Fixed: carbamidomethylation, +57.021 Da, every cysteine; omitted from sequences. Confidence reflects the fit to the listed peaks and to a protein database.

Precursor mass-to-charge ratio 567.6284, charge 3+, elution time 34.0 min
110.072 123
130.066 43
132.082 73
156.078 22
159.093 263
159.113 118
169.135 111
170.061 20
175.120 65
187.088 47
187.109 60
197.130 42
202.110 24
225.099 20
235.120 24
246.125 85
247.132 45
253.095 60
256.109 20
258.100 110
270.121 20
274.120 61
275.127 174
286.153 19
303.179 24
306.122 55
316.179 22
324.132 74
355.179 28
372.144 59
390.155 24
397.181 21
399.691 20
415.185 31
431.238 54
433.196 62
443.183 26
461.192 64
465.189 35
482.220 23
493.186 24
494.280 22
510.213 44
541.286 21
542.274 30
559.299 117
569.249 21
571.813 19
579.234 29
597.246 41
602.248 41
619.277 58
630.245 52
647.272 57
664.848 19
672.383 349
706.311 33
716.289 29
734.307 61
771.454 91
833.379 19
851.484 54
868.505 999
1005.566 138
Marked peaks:
- y1 +R, 175.120
- y2 +Q, 303.179
- y3 +Q, 431.238
- y4 +Q, 559.299
- y5 +L, 672.383
- y6 +V, 771.454
- y7 +P, 868.505
- y8 +H, 1005.566
- y9^2 +H, 571.813
- y11^2 +AD, 664.848
- b2 +VS, 187.109
- b7, 833.379
- y2-NH3, 286.153
- y4-H2O, 541.286
- y4-NH3, 542.274
- y7-NH3, 851.484
- b3-H2O, 355.179
- a2, 159.113
- int(PV-CO), 169.135
- int(PV), 197.130
- int(DH-CO), 225.099
- int(HP), 235.120
- int(SW-CO), 246.125
- int(HH-CO), 247.132
- int(DH), 253.095
- int(SW-H2O), 256.109
- int(SW), 274.120
- int(HH), 275.127
- int(ADH), 324.132
- int(DHH), 390.155
- int(ADHH), 461.192
- int(WADH), 510.213
- immonium H, 110.072
- immonium W, 159.093
Sequence: VSWADHHPVLQQQR (0.99)
Mods: none
Matched intensity: 75%
Bond coverage: 11 of 13
Source protein: Polyunsaturated fatty acid lipoxygenase ALOX15B (ALOX15B, O15296)
Species: Homo sapiens
Residues whose order the peaks leave open: V1-S2, A4-D5

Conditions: The sample analysed here came from Homo sapiens. Enzyme used for proteolysis: trypsin. Fragmentation technique: HCD.